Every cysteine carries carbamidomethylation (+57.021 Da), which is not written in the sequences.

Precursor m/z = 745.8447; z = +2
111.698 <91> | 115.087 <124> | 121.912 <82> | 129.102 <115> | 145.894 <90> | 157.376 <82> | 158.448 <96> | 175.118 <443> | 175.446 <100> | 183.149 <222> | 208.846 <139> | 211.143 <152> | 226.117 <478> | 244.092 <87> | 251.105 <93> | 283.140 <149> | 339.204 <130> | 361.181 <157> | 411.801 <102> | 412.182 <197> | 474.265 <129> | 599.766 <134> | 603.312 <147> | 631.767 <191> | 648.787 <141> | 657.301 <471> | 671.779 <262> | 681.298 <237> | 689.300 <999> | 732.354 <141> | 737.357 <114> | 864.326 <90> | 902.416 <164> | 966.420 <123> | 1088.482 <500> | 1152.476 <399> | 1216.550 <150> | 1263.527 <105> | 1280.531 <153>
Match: IPQGESM(ox)EELGER
Probability: 99%
Alternatives: none close
Monoisotopic mass: 1489.6719 Da; Matched intensity: 70%; Order not shown by the fragments: G4-E5, S6-M7, G11-E12
Identified fragments: 175.118 -> y_1, 361.181 -> y_3, 474.265 -> y_4, 603.312 -> y_5, 732.354 -> y_6, 966.420 -> y_8, 1152.476 -> y_10, 1280.531 -> y_11, 689.300 -> y_12^2+, 211.143 -> b_2, 339.204 -> b_3, 902.416 -> y_8-64, 1088.482 -> y_10-64, 1263.527 -> y_11-17, 631.767 -> y_11-18^2+, 657.301 -> y_12-64^2+, 183.149 -> a_2, 226.117 -> PQ internal, 283.140 -> PQG internal, 412.182 -> PQGE internal

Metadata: Proteolysis was carried out with trypsin. Acquisition details: instrument Q Exactive, fragmentation HCD.